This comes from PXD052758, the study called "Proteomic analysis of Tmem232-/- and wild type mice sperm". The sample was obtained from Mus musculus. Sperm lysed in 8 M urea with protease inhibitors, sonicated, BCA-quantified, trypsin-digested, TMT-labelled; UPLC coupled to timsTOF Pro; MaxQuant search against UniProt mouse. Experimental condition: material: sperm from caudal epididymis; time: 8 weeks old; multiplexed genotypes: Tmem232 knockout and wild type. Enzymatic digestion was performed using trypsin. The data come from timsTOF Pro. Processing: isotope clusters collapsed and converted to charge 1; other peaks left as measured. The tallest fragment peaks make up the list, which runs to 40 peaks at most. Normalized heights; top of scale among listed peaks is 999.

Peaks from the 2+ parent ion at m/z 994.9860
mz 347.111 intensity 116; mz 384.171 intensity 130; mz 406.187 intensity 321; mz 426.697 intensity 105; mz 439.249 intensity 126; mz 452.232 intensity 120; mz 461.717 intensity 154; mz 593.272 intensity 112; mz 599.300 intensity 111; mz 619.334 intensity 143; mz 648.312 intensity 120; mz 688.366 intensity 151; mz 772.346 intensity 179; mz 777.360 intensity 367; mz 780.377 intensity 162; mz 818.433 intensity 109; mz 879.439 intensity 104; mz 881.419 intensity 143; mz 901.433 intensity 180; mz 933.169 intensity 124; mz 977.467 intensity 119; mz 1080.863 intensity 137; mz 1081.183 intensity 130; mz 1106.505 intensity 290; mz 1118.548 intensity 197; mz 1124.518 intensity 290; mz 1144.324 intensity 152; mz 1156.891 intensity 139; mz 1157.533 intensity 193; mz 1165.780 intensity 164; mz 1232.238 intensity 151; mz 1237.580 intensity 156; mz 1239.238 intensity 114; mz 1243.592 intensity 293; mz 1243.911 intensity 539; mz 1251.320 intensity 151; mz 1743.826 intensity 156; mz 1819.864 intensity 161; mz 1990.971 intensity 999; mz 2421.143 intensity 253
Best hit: VAGTGEGGLEELVEELN[+0.9840]SGK
Probability correct: 50%
Peaks accounted for:
406.187 y4
648.312 y6
777.360 y7
881.419 y17^2
901.433 y18-17^2
1118.548 y10
1743.826 y17-18